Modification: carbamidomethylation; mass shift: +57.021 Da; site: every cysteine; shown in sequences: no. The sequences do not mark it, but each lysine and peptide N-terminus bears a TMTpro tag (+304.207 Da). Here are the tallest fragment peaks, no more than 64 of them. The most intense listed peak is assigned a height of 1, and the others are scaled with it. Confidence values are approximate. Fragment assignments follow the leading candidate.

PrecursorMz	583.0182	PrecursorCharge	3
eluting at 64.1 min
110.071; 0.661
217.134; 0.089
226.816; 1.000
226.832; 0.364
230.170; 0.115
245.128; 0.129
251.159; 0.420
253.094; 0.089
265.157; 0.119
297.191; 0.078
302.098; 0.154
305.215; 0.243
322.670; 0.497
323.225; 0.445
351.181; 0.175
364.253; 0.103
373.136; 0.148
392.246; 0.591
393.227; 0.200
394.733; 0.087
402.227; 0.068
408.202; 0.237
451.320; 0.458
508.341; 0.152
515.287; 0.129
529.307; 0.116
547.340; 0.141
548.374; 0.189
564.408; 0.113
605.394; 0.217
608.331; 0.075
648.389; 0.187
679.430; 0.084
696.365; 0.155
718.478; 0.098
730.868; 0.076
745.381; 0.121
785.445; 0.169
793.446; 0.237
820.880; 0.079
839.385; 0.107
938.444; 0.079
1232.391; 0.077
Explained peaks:
- y1 +K, 451.320
- y2 +P, 548.374
- y3 +G, 605.394
- y4 +L, 718.478
- b2 +LQ[+0.9840], 547.340
- b3 +T, 648.389
- b4 +H, 785.445
- b4 2+, 393.227
- b6 2+ +PF, 515.287
- immonium H, 110.071
- cleaved tag, 305.215
Interpretation: LQ[+0.9840]THPFLGPK
Conf.: 0.98
Also possible: none in contention
PTMs: deamidation on Q2 | Mass error: +0.1 ppm | Bonds covered: 7 of 9 | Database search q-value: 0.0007 | Precursor neutral mass: 1746.033 Da | Order taken from the database: L1-Q2, P5-F6

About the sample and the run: The proteins were cleaved with trypsin. For these measurements the instrument was Orbitrap Fusion Lumos.